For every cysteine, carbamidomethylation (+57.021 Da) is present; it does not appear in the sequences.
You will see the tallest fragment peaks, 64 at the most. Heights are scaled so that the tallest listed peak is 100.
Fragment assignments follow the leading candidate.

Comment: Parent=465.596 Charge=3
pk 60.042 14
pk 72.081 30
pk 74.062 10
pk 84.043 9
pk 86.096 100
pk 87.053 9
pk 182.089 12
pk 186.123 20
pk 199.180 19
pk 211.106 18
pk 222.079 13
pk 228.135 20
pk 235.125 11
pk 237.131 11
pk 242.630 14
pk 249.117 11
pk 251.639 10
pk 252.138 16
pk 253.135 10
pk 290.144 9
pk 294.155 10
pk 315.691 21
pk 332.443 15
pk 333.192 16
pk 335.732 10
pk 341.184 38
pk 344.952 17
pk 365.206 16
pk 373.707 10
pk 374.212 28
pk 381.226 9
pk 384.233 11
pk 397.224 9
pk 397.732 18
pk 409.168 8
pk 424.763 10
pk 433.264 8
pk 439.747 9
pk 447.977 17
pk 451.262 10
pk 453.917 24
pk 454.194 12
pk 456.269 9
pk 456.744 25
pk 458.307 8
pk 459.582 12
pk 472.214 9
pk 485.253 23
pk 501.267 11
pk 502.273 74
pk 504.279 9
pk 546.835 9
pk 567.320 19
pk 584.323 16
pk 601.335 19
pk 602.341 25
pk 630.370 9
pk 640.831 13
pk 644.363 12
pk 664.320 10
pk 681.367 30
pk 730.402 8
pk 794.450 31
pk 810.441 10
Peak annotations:
mz,ion
72.081,Imm-V
84.043,Imm-E-H2O
86.096,Imm-L/I
228.135,NL internal
251.639,y(4)++
341.184,b(6)++
374.212,y(3)+
381.226,b(3)-H2O+
397.732,b(7)++
485.253,y(4)-NH3+
502.273,y(4)+
567.320,b(5)+
584.323,y(5)-NH3+
601.335,y(5)+
681.367,b(6)+
794.450,b(7)+
Proposed peptide: ERLPANLVQAQR [0.90]
Calculated monoisotopic mass: 1393.7790 Da; Explained intensity: 44%; Bonds covered: 5 of 11; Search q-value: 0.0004; Protein: 6-phosphogluconate dehydrogenase, decarboxylating (L484_009662, W9RDY0); Location: 447-458; Order not shown by the fragments: E1-A5, A10-R12

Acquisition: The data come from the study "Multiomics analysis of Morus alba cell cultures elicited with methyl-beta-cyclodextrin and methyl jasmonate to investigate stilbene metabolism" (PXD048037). Species: Morus alba. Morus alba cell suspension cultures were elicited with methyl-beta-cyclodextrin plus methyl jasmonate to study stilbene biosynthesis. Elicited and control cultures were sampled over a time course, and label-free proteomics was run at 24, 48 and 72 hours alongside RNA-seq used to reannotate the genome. Peptides were generated by digestion with trypsin. Acquisition details: instrument 6550 iFunnel Q-TOF LC/MS, fragmentation CID.